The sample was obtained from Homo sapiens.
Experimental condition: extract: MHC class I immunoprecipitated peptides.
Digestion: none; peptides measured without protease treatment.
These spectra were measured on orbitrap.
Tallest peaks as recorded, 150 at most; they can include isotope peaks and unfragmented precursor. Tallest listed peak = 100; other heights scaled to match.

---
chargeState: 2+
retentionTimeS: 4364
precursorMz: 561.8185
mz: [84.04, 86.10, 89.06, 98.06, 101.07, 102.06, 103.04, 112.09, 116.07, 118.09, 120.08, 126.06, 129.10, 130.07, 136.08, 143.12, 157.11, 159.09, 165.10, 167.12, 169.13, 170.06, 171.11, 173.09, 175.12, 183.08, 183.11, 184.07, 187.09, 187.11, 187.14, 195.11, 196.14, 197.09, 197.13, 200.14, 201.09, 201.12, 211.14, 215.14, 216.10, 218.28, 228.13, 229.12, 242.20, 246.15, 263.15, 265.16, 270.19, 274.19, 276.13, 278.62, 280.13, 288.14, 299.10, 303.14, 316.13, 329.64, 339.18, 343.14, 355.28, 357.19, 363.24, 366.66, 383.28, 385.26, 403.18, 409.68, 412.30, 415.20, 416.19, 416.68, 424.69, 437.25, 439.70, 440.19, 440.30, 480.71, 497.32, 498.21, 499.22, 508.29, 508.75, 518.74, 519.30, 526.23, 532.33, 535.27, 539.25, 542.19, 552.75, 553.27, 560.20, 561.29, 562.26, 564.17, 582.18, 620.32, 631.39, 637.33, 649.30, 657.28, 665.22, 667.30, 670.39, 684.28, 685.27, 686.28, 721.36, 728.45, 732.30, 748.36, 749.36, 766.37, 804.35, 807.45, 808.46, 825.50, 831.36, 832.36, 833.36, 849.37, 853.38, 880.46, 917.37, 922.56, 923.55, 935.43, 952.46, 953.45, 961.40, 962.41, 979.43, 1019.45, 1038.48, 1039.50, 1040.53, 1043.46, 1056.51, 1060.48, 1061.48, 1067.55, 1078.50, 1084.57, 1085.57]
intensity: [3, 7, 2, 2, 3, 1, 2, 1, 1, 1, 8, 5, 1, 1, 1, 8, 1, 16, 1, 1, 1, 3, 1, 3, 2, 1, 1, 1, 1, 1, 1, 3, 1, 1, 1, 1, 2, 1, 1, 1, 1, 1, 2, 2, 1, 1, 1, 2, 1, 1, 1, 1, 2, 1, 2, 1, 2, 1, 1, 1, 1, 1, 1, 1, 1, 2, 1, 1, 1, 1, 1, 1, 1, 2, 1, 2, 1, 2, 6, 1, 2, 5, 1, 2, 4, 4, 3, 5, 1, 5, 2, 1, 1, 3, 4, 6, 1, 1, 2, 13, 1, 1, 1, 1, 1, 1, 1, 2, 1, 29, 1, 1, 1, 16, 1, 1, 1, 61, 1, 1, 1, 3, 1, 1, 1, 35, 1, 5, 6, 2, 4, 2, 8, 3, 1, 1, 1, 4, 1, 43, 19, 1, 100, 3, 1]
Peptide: EAPPPVFPLR
Confidence in the match: high, 99%
Mods: none
Formula: C54H83N13O13
Mass error: -0.8 ppm
Share of listed intensity explained: 23%
Protein: Immunity-related GTPase family Q protein (IRGQ, Q8WZA9)
Stretches of unproven order: E1-A2, P8-L9
Labelled peaks: 825.50 = y7+, 728.45 = y6+, 120.08 = immonium F, 86.10 = immonium L/I, 532.33 = y4+, 84.04 = immonium E-H2O, 173.09 = a2+, 175.12 = y1+, 385.26 = y3+, 280.13 = b3-H2O+, 201.09 = b2+, 631.39 = y5+, 112.09 = immonium R-NH3, 102.06 = a1+, 157.11 = y1-H2O+, 183.08 = b2-H2O+, 270.19 = y2-H2O+
Probably mixed in: GLWEEAYRV, 2+, precursor 561.78. Ions: 118.09 = y1+, 171.11 = b2+, 274.19 = y2+, 357.19 = b3+, 437.25 = y3+, 508.29 = y4+, 637.33 = y5+, 766.37 = y6+, 849.37 = b7+, 952.46 = y7+